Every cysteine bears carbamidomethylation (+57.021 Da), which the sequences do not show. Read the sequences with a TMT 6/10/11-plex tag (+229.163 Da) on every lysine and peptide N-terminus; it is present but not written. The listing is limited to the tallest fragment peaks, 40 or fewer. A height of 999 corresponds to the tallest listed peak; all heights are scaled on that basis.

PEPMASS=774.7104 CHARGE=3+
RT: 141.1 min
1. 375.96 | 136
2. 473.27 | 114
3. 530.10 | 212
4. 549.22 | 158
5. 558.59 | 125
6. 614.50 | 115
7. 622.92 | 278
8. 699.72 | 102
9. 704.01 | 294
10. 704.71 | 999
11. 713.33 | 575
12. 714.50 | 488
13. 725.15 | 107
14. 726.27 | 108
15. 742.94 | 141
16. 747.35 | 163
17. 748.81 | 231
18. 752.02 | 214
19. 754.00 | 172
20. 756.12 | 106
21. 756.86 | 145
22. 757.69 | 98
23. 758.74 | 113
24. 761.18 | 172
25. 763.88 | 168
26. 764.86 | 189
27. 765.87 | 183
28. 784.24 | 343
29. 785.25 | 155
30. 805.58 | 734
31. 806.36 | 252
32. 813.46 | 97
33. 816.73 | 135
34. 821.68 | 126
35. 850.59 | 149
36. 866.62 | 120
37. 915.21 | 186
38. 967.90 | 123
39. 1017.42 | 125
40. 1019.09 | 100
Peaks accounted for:
622.92  b9++
704.71  y12++ or b10++
713.33  y6+
784.24  y7+
785.25  y7+ isotope
805.58  b12++
915.21  y8+ or b6+
967.90  b15++
1017.42  b16++
Top hit: AYSFCGTVEYMAPEVVNR
Posterior probability: 0.60
Observed mass: 2321.109 Da

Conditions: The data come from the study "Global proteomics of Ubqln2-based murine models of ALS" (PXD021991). The study's record names Homo sapiens and Mus musculus. Conditions of this sample: material: hippocampus; tmt channels: Ubqln2 knockout and wild type littermates mixed; method: TMT10-plex SPS-MS3, Orbitrap Fusion; fraction: 7. Protein digestion was performed with trypsin. Method used for fragmentation: CID. Fragments were measured at unit resolution, so match them within 0.5 m/z.